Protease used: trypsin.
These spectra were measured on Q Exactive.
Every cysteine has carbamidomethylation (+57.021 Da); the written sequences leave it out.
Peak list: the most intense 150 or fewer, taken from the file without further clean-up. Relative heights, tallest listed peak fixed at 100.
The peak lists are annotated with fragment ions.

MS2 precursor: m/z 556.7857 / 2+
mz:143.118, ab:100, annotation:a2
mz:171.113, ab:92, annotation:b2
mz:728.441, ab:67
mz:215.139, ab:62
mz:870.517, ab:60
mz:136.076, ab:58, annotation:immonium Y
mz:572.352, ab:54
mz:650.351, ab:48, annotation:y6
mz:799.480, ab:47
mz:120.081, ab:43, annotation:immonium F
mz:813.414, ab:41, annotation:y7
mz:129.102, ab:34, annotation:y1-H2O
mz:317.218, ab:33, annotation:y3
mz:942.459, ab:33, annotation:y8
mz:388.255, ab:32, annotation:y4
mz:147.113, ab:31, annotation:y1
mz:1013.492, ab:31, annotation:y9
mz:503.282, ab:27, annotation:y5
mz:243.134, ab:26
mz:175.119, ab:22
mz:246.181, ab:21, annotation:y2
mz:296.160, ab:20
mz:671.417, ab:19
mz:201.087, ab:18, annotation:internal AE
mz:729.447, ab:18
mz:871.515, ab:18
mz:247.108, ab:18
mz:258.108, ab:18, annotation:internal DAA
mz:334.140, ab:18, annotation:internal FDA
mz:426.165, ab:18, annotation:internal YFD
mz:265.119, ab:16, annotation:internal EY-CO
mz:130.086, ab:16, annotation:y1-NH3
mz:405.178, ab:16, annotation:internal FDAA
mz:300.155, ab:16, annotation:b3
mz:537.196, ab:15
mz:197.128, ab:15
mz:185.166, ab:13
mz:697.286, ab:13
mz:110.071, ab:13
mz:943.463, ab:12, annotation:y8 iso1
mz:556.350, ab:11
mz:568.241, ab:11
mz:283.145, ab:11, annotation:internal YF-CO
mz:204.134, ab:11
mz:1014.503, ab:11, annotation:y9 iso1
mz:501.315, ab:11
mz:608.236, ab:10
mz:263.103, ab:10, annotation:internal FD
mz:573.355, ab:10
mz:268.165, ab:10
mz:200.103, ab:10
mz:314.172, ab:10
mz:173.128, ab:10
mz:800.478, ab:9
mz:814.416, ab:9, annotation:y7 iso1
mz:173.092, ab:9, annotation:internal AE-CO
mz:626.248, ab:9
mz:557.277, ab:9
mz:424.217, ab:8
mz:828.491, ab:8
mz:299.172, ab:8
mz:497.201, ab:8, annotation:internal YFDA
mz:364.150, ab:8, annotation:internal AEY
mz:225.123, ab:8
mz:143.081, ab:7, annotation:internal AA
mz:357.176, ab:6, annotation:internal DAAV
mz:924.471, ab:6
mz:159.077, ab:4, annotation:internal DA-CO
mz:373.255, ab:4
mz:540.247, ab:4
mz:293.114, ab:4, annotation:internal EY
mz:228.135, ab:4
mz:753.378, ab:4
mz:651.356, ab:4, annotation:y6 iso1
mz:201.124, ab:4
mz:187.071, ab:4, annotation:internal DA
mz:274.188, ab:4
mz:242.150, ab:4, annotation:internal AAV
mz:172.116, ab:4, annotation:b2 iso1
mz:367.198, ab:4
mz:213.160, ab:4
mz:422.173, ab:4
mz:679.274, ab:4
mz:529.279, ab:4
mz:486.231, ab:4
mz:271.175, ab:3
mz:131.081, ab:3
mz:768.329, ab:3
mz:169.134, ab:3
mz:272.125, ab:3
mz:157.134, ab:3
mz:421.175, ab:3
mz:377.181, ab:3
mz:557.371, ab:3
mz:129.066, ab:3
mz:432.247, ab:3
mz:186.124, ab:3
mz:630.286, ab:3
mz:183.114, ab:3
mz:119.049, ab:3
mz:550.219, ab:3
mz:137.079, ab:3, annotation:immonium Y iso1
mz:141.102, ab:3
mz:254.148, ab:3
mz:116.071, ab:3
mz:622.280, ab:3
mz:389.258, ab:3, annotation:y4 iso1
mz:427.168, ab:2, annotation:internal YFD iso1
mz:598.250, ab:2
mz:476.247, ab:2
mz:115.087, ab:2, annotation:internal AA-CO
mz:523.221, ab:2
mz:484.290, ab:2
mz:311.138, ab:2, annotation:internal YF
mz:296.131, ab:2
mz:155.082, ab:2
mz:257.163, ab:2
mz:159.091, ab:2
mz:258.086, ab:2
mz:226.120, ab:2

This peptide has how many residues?
The peptide is 10 residues long.

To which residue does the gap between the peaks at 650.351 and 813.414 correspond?
Here the gap is 163.063, a match for tyrosine (Y) with its residue mass of 163.063.

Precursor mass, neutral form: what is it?
That works out to 1111.557 Da: (m/z − 1.00728) × 2.

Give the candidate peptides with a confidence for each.
VAEYFDAAVK, 0.99
Probable second peptide in the scan: ELAAGVAQVVR [z=2] - y1 175.119, b2 243.134, y2 274.188, b3 314.172, y3 373.255, y4 501.315, y5 572.352, y6 671.417, y7 728.441, y8 799.480, y9 870.517